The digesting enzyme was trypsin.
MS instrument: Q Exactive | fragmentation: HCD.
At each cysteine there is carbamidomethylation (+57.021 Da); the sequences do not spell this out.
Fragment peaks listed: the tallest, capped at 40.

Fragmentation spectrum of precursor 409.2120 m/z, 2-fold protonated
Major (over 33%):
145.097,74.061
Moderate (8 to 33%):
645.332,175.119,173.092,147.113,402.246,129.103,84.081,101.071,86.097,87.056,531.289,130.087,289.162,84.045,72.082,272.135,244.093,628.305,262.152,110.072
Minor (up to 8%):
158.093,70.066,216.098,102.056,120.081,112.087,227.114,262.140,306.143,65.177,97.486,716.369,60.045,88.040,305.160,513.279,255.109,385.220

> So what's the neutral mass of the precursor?
816.409 Da, obtained as 2 × (m/z − 1.00728).

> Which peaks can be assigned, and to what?
74.061 (a1), 84.045 (imm(E-H2O)), 86.097 (imm(L/I)), 87.056 (imm(N)), 102.056 (imm(E)), 112.087 (imm(R-NH3)), 145.097 (a2), 158.093 (y1-NH3), 173.092 (b2), 175.119 (y1), 216.098 (internal NE-CO), 244.093 (internal NE), 272.135 (y2-NH3), 289.162 (y2), 385.220 (y3-NH3), 402.246 (y3), 513.279 (y4-H2O), 531.289 (y4), 628.305 (y5-NH3), 645.332 (y5), 716.369 (y6)

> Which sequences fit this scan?
TANEINR, high

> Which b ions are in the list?
b2.

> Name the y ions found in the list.
y1, y2, y3, y4, y5 and y6.

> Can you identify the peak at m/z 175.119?
mz=175.119; ion=y1; description=the last residue (R), charge 1+